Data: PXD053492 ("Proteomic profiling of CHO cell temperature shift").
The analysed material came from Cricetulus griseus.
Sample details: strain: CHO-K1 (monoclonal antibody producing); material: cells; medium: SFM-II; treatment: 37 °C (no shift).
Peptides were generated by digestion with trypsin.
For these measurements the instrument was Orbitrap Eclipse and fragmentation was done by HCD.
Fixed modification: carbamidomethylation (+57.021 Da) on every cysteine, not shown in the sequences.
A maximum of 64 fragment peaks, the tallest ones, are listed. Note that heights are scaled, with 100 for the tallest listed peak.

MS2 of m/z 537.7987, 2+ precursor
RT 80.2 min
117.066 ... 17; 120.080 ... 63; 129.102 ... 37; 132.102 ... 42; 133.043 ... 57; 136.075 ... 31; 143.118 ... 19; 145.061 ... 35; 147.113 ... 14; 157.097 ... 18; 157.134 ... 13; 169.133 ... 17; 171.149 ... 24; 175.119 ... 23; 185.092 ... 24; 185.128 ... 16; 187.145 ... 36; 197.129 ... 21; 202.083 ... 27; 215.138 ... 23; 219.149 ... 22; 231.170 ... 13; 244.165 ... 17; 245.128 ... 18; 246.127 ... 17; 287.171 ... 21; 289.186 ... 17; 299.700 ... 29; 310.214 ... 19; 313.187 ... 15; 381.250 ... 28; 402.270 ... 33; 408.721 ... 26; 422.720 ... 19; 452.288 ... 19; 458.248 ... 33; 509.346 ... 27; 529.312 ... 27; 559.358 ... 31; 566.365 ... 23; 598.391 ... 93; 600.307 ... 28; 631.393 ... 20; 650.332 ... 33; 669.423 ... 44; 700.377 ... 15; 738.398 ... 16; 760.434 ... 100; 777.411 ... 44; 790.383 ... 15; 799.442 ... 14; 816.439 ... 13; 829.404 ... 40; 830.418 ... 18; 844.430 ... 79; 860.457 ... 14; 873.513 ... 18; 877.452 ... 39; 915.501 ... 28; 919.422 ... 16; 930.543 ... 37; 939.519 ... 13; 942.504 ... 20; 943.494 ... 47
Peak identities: {"132.102": "y1+ +L", "231.170": "y2+ +V", "631.393": "y5+ +RPF", "760.434": "y6+ +E", "873.513": "y7+ +I", "930.543": "y8+ +G", "145.061": "b2+ +SG", "202.083": "b3+ +G", "600.307": "b6+ +IER", "844.430": "b8+ +PF", "422.720": "b8++", "943.494": "b9+ +V", "117.066": "a2+", "816.439": "a8+", "915.501": "a9+", "120.080": "Imm-F"}
Potential peptides:
* SGGIERPFVL, probability 0.99
Molecular formula: C49H79N13O14
Mass error: -3.8 ppm
Neutral mass: 1073.583 Da
Specificity: one end was not made by the enzyme
Residues the ladder does not order: S1-G2, P7-F8